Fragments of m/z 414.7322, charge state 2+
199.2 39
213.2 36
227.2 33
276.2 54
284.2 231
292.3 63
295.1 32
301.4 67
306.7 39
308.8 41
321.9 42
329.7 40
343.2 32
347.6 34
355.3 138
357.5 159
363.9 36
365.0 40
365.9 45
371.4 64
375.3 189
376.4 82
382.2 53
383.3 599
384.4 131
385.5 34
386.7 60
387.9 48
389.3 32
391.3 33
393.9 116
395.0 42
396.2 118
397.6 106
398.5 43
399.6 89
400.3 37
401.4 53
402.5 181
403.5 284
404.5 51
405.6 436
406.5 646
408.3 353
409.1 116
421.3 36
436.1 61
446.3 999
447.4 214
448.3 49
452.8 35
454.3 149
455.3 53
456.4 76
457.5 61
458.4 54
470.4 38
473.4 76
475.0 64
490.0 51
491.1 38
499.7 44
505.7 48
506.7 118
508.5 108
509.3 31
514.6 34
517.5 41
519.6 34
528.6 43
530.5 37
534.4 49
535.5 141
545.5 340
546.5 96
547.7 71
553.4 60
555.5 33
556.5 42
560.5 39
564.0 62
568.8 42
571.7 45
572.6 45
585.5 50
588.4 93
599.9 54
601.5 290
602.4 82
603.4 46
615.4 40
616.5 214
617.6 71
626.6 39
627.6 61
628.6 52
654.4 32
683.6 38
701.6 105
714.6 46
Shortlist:
1. DPAVAVTR	very strong, 99%
Modified residues: none; Precursor mass error: -0.3 ppm; Intensity explained: 40%; Cleavages seen: 7 of 7; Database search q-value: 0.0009
Peak labels: {"213.2": "b2", "276.2": "y2", "284.2": "b3", "357.5": "y7^2", "375.3": "y3", "383.3": "b4", "384.4": "b4 isotope", "405.6": "precursor-H2O^2", "446.3": "y4", "447.4": "y4 isotope", "454.3": "b5", "455.3": "b5 isotope", "545.5": "y5", "546.5": "y5 isotope", "553.4": "b6", "616.5": "y6", "617.6": "y6 isotope", "654.4": "b7"}

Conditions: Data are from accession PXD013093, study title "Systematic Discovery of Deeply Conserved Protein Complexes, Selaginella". The biological source of the sample is Selaginella moellendorffii. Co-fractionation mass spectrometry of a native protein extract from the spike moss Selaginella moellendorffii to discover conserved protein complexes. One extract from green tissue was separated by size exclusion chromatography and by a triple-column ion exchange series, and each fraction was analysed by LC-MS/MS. Recorded for this sample: run type: fraction series; material: green tissue; extract: native protein extract, size exclusion chromatography; fraction: SEC fraction 12. Digestion was done with trypsin. Mass spectrometer used: Orbitrap Fusion Lumos. Fragment masses are of low resolution, good to about 0.5 m/z.